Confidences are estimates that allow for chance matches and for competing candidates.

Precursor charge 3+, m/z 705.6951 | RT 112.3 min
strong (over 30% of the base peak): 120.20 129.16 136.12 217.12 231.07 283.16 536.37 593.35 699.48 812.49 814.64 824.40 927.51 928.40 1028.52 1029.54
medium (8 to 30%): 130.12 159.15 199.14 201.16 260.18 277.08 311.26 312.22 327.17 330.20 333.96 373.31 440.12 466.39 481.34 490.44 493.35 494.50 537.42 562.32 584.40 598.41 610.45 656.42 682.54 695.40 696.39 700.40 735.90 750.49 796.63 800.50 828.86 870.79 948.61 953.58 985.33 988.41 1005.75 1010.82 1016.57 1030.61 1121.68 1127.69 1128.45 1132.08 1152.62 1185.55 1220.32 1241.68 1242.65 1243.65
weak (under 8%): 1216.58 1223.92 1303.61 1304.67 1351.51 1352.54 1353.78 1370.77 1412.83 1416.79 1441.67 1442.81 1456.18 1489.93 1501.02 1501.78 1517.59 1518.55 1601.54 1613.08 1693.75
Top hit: YFSTVFEGGVTDLYYILK
Assignment confidence: 0.99
Molecular formula: C103H147N19O29; Intensity explained: 47%; Precursor neutral mass: 2114.063 Da
Peak labels: 1028.52 (y8); 136.12 (Imm-Y); 699.48 (y5); 1029.54 (y8 isotope); 927.51 (y7); 812.49 (y6); 129.16 (y1-H2O); 283.16 (a2); 120.20 (Imm-F); 536.37 (y4); 260.18 (y2); 311.26 (b2); 700.40 (y5 isotope); 1241.68 (y11); 988.41 (b9); 750.49 (y13-H2O++); 985.33 (b17++); 373.31 (y3); 1242.65 (y11 isotope); 537.42 (y4 isotope); 598.41 (b5); 466.39 (b8++); 1127.69 (y9); 1370.77 (y12); 1303.61 (b12); 1304.67 (b12 isotope); 1416.79 (b13)

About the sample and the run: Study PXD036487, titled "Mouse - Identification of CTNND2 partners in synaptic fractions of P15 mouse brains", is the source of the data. The material is from Mus musculus. Cleavage enzyme: trypsin. These are HCD spectra acquired on Orbitrap Fusion. Low-resolution MS/MS; allow 0.5 m/z on fragment masses.